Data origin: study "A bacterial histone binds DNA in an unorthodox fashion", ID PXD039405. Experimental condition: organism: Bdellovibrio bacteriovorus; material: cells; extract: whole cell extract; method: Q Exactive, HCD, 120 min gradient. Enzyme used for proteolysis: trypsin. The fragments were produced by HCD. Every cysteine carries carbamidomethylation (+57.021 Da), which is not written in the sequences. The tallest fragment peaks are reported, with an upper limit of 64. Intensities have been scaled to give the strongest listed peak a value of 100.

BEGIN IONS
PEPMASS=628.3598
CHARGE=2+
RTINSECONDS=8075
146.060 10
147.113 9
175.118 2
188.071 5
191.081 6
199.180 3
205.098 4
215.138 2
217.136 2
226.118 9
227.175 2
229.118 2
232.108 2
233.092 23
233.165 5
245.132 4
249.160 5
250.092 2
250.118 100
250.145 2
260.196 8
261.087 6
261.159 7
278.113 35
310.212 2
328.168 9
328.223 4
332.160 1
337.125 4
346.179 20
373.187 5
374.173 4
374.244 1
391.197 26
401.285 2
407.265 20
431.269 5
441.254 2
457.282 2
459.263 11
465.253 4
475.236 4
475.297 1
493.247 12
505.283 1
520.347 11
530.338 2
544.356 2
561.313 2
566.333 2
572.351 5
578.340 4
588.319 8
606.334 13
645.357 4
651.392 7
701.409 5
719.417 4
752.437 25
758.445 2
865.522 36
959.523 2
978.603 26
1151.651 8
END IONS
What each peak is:
147.11  y1 +K
260.20  y2 +I
407.27  y3 +F
520.35  y4 +L
651.39  y5 +M
752.44  y6 +T
865.52  y7 +L
978.60  y8 +I
278.11  b2 +NY
391.20  b3 +I
261.09  b2-NH3
373.19  b3-H2O
374.17  b3-NH3
250.12  a2
199.18  int IL-CO
215.14  int LT
217.14  int ML-CO
227.18  int IL
233.17  int LF-CO
245.13  int ML
261.16  int LF
310.21  int ILT-H2O
328.17  int LTM-H2O
328.22  int ILT
346.18  int LTM
374.24  int LFI
459.26  int ILTM
493.25  int TMLF
505.28  int MLFI
Interpretation: NYILTMLFIK (secure, 99%)
Modified residues: none | Formula: C61H98N12O14S | Precursor mass error: +0.3 ppm | Protein match: site-specific DNA-methyltransferase (adenine-specific) (hsdM, Q6MH61) | Position in protein: 31-40 | Measured neutral mass: 1254.705 Da | Residues the ladder does not order: N1-Y2